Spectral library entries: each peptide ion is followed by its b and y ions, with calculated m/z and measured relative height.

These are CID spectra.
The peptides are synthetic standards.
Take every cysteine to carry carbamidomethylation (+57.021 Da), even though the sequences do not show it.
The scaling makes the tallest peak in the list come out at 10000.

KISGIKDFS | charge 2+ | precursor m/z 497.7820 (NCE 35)
-----
242.186 (1300) (b2)
248.624 (200) (y4 2+)
253.118 (1100) (y2)
329.218 (500) (b3)
368.145 (300) (y3)
371.727 (500) (b7 2+)
386.240 (600) (b4)
433.735 (300) (y8 2+)
445.261 (5601) (b8 2+)
609.324 (400) (y5)
627.419 (2000) (b6)
666.346 (1100) (y6)
742.446 (1500) (b7)
753.378 (10000) (y7)
866.462 (5200) (y8)
889.514 (300) (b8)
-----

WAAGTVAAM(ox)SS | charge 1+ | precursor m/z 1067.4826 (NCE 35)
-----
329.161 (816) (b3)
340.117 (612) (y3)
386.182 (204) (b4)
411.154 (816) (y4)
482.192 (1837) (y5)
487.230 (408) (b5)
581.260 (2856) (y6)
586.298 (5508) (b6)
657.336 (4490) (b7)
682.308 (2245) (y7)
728.373 (5508) (b8)
739.329 (3062) (y8)
810.366 (10000) (y9)
875.408 (5103) (b9)
881.403 (816) (y10)
962.440 (4490) (b10)
-----

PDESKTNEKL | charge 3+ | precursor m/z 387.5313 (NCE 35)
-----
132.102 (571) (y1)
213.087 (1714) (b2)
260.197 (428) (y2)
279.132 (428) (b5 2+)
302.669 (1000) (y5 2+)
329.656 (428) (b6 2+)
342.130 (1428) (b3)
366.716 (1000) (y6 2+)
410.232 (2571) (y7 2+)
429.162 (714) (b4)
451.199 (428) (b8 2+)
474.753 (2715) (y8 2+)
503.282 (857) (y4)
515.246 (2715) (b9 2+)
532.267 (10000) (y9 2+)
557.257 (1143) (b5)
604.330 (857) (y5)
901.390 (286) (b8)
-----

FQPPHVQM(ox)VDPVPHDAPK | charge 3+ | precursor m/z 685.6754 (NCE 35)
-----
276.134 (900) (b2)
430.735 (400) (y8 2+)
598.282 (600) (b10 2+)
664.341 (900) (y6)
793.393 (200) (y14 2+)
841.920 (300) (y15 2+)
860.462 (700) (y8)
870.912 (200) (b15 2+)
890.446 (10000) (y16 2+)
906.430 (100) (b16 2+)
1195.556 (200) (b10)
-----